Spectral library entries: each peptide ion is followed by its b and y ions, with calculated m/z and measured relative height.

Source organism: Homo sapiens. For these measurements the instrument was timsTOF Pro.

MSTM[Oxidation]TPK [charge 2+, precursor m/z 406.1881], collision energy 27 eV
244.166 [942] <y2>
345.213 [825] <y3>
492.249 [1000] <y4>
593.296 [456] <y5>
680.328 [437] <y6>

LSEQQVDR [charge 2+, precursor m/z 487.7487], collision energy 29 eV
290.146 [1000] <y2>
389.214 [969] <y3>
517.273 [785] <y4>
586.283 [431] <b5>
645.331 [485] <y5>
774.374 [485] <y6>
800.378 [869] <b7>
861.406 [800] <y7>

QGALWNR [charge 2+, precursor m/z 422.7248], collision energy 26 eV
289.162 [435] <y2>
370.208 [440] <b4>
475.241 [1000] <y3>
588.325 [487] <y4>
659.362 [482] <y5>
716.384 [264] <y6>

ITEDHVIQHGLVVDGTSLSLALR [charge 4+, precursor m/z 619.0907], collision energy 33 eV
459.209 [152] <b4>
472.324 [145] <y4>
537.272 [443] <b9(2+)>
559.356 [1000] <y5>
565.783 [446] <b10(2+)>
596.267 [385] <b5>
622.325 [378] <b11(2+)>
671.859 [74] <b12(2+)>
672.440 [247] <y6>
695.336 [341] <b6>
759.472 [189] <y7>
778.907 [344] <b14(2+)>
807.418 [277] <b15(2+)>
857.942 [358] <b16(2+)>
936.479 [30] <b8>
1032.568 [236] <y10>
1073.537 [142] <b9>
1130.559 [203] <b10>
1556.807 [34] <b14>

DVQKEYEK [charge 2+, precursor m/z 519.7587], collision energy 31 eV
568.261 [784] <y4>
600.299 [1000] <b5>
696.356 [921] <y5>
763.362 [696] <b6>
824.415 [980] <y6>
923.483 [588] <y7>

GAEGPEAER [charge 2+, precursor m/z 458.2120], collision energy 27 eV
375.199 [388] <y3>
504.241 [287] <y4>
601.294 [1000] <y5>
658.315 [971] <y6>
787.358 [485] <y7>

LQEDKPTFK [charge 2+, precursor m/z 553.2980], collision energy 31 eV
294.181 [583] <y2>
371.193 [531] <b3>
395.229 [450] <y3>
492.282 [1000] <y4>
620.377 [611] <y5>
735.404 [299] <y6>
864.446 [389] <y7>
959.483 [289] <b8>
992.505 [692] <y8>

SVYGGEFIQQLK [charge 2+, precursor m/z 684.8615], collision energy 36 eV
260.197 [402] <y2>
350.171 [185] <b3>
388.255 [489] <y3>
516.314 [1000] <y4>
593.257 [304] <b6>
629.398 [319] <y5>
776.466 [373] <y6>
905.509 [402] <y7>
962.531 [424] <y8>
1019.552 [815] <y9>
1182.615 [507] <y10>

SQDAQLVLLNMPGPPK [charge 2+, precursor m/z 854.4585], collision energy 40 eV
331.125 [428] <b3>
402.162 [524] <b4>
495.293 [500] <y5>
530.221 [590] <b5>
626.333 [910] <y6>
643.305 [572] <b6>
740.376 [518] <y7>
742.373 [554] <b7>
853.460 [416] <y8>
855.457 [1000] <b8>
966.544 [506] <y9>
968.541 [645] <b9>
1065.613 [741] <y10>
1082.584 [283] <b10>
1178.697 [259] <y11>
1213.625 [277] <b11>
1306.755 [277] <y12>
1492.819 [54] <y14>